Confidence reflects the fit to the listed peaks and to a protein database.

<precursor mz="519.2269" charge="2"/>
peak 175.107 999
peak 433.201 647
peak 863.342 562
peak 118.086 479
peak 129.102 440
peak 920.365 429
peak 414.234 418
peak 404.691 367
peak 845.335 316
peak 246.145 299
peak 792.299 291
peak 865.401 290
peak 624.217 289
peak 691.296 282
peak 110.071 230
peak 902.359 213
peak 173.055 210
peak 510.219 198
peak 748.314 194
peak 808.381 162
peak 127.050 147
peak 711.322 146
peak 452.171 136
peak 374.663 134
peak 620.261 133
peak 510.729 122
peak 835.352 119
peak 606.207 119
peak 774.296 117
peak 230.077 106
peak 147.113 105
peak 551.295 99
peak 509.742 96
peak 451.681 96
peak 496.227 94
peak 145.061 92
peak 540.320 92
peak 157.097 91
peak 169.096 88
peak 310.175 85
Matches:
* GDGPC(+57.02)HPAAGV | confident, 99%
Chemical formula: C42H64N14O15S
Theoretical neutral mass: 1036.4396 Da
Explained intensity: 78%
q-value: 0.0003
Observed mass: 1036.439 Da
Peptide ends: one end was not made by the enzyme
Order not shown by the fragments: G1-D2, P7-A8
Annotation:
peak 175.107 999 = y2
peak 433.201 647 = y9^2
peak 863.342 562 = b9
peak 118.086 479 = y1
peak 129.102 440 = ?
peak 920.365 429 = b10
peak 414.234 418 = y5
peak 404.691 367 = y8^2
peak 845.335 316 = b9-H2O
peak 246.145 299 = y3
peak 792.299 291 = ?
peak 865.401 290 = y9
peak 624.217 289 = b6
peak 691.296 282 = ?
peak 110.071 230 = immonium H
peak 902.359 213 = b10-H2O
peak 173.055 210 = b2
peak 510.219 198 = parent-H2O^2
peak 748.314 194 = ?
peak 808.381 162 = y8
peak 127.050 147 = ?
peak 711.322 146 = y7
peak 452.171 136 = GPC(+57.02)H internal
peak 374.663 134 = ?
peak 620.261 133 = ?
peak 510.729 122 = parent-H2O^2 M+1
peak 835.352 119 = a9
peak 606.207 119 = b6-H2O
peak 774.296 117 = b8-H2O
peak 230.077 106 = b3
peak 147.113 105 = ?
peak 551.295 99 = y6
peak 509.742 96 = ?
peak 451.681 96 = b10-H2O^2
peak 496.227 94 = ?
peak 145.061 92 = a2
peak 540.320 92 = ?
peak 157.097 91 = y2-H2O
peak 169.096 88 = PA internal
peak 310.175 85 = ?

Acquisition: Fragmentation: HCD; instrument: Orbitrap Fusion ETD. The peptides are synthetic standards.